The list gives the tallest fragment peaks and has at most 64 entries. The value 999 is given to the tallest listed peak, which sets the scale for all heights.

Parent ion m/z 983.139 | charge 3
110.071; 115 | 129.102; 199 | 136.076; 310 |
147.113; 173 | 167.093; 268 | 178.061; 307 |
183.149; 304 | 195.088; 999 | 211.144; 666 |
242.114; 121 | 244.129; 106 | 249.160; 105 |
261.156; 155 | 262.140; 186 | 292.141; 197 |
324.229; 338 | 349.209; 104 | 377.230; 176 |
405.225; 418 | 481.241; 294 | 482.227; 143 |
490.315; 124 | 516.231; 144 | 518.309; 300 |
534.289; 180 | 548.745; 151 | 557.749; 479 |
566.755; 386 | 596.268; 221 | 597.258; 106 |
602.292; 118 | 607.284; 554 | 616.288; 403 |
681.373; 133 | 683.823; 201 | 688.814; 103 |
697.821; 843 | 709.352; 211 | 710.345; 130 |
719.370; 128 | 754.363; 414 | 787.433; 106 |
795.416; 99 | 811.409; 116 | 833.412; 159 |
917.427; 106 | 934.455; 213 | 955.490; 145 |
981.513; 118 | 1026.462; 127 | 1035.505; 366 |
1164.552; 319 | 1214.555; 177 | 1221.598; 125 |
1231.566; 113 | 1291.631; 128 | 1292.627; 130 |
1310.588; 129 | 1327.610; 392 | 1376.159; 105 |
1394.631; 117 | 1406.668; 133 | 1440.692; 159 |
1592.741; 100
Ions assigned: 147.113 is y1 | 349.209 is y3 | 534.289 is y5 | 719.370 is y7 | 833.412 is y8 | 934.455 is y9 | 1035.505 is y10 | 1164.552 is y11 | 1327.610 is y12 | 1440.692 is y13 | 242.114 is b2 | 516.231 is b9++ | 566.755 is b10++ | 1231.566 is b11 | 616.288 is b11++ | 1394.631 is b12 | 697.821 is b12++ | 754.363 is b13++ | 129.102 is y1-H2O | 917.427 is y9-NH3 | 1310.588 is y12-NH3 | 557.749 is b10-H2O++ | 1214.555 is b11-NH3 | 607.284 is b11-H2O++ | 688.814 is b12-H2O++ | 110.071 is immonium H | 136.076 is immonium Y
Leading candidate: [Delta:H(2)C(2)]-NTADHEVHTTVYLIYETTNNAGQTTK (0.40)
Neutral mass: 2946.395 Da

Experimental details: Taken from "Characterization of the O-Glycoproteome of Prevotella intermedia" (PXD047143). The sample was taken from Prevotella intermedia ATCC 25611 = DSM 20706. Conditions of this sample: strain: ATCC 25611. The sample was digested using trypsin. Data were collected on Orbitrap Fusion Lumos.